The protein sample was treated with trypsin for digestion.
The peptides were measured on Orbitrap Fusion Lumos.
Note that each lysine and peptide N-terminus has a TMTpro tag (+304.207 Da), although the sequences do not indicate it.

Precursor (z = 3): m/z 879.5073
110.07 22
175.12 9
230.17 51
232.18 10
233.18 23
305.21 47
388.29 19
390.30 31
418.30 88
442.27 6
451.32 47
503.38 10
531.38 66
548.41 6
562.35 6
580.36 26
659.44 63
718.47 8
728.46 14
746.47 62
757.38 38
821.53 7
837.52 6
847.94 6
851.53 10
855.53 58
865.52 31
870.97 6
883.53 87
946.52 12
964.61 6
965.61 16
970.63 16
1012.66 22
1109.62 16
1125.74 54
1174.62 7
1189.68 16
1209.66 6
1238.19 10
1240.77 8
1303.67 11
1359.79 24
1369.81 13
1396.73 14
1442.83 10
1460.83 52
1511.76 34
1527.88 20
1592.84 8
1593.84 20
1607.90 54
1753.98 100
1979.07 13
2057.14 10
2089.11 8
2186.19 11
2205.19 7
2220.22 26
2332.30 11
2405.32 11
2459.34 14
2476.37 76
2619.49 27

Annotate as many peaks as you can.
{"y1": 451.32, "y2": 580.36, "y3": 1012.66, "y4": 1125.74, "y5": 1240.77, "y6": 1369.81, "y8": 1527.88, "y10": 1753.98, "b1": 418.30, "b2": 531.38, "b3": 659.44, "b4": 746.47, "b5": 883.53, "b5²⁺": 442.27, "b7": 1109.62, "b10": 1396.73, "b11": 1511.76, "b13": 2057.14, "b14": 2186.19, "y2-H2O": 562.35, "y13-NH3": 2089.11, "b4-H2O": 728.46, "b5-H2O": 865.52, "a1": 390.30, "a2": 503.38, "a4": 718.47, "a5": 855.53, "immonium H": 110.07, "intact tag": 305.21}

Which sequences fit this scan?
{"LIQSHPESAEDLKEK": "99%"}

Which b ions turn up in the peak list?
b1, b2, b3, b4, b5, b7, b10, b11, b13 and b14.

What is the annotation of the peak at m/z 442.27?
At m/z 442.27: b5²⁺, corresponding to the first 5 residues (LIQSH), charge 2+.